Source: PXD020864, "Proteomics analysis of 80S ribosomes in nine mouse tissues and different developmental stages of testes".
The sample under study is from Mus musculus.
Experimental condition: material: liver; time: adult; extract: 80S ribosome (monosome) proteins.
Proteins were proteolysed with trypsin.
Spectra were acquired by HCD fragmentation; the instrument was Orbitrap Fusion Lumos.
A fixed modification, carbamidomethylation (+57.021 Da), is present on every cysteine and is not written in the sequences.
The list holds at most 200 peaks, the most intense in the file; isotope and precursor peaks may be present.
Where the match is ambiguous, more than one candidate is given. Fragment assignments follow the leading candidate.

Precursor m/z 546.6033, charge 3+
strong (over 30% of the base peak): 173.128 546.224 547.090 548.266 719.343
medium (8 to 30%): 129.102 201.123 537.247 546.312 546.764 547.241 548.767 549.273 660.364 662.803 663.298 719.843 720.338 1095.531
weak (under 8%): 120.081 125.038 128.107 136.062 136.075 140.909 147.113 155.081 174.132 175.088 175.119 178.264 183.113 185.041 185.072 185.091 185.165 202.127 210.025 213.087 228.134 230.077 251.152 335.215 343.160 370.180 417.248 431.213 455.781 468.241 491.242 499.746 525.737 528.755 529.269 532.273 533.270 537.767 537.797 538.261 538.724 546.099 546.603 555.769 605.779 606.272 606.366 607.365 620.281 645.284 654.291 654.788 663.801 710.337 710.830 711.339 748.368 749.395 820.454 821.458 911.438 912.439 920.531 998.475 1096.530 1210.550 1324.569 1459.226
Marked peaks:
y1 +R 175.12
y4 +NAM 491.24
y5 +E 620.28
y6 +K 748.37
y7 +Y 911.44
y8 +S 998.48
y8(2+) 499.75
y9 +P 1095.53
y9(2+) 548.27
y10 +D 1210.55
y10(2+) 605.78
y11(2+) +N 662.80
y12(2+) +I 719.34
b2 +TV 201.12
y11-NH3(2+) 654.29
y12-NH3(2+) 710.83
b2-H2O 183.11
b7-NH3 710.34
a2 173.13
parent(3+) 546.60
int(PS) 185.09
int(DP) 213.09
int(IN) 228.13
int(ND) 230.08
int(IND) 343.16
immonium Y 136.08
a2 iso1 174.13
b2 iso1 202.13
y9(2+) iso1 548.77
y9(2+) iso2 549.27
y11-NH3(2+) iso1 654.79
y12(2+) iso1 719.84
y12(2+) iso2 720.34
y7 iso1 912.44
y9 iso1 1096.53
Assignment: TVINDPSYKENAMR
Posterior probability: 99%
Modified residues: none; Calculated monoisotopic mass: 1636.7879 Da; Share of listed intensity explained: 53%; Bonds covered: 10 of 13; Protein match: UDP-glucuronosyltransferase (Ugt2b1, Q8R084)